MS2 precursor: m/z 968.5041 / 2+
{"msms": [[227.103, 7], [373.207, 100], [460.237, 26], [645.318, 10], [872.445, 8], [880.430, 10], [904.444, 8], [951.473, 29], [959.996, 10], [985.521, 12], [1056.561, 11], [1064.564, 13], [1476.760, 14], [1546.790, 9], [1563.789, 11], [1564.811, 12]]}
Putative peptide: KGSKEDNLIASGYLSPEK (90%)
Theoretical neutral mass: 1934.9949 Da; Error: -0.7 ppm; Bond coverage: 7 of 17; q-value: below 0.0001; Taxon: Saccharomyces cerevisiae; Measured neutral mass: 1934.994 Da; Order not fixed by the main ion series: G2-D6, N7-L8, S11-L14, P16-K18
Identified fragments:
ion	m/z
y3	373.207
y9	951.473
y4	460.237
b14	1476.760
y10	1064.564
b9	985.521
b15	1563.789
b10	1056.561
y8	880.430
b6	645.318
parent-NH3^2+	959.996
b15-NH3	1546.790
y17^2+	904.444
b8	872.445
internal-PE	227.103

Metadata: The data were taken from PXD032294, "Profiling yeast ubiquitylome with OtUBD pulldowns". Taxonomy: Saccharomyces cerevisiae. Sample details: material: whole cell lysate, affinity pulldown eluate; medium: YPD; time: mid-exponential phase. The digestion used trypsin. The experiment used Q Exactive as its mass spectrometer.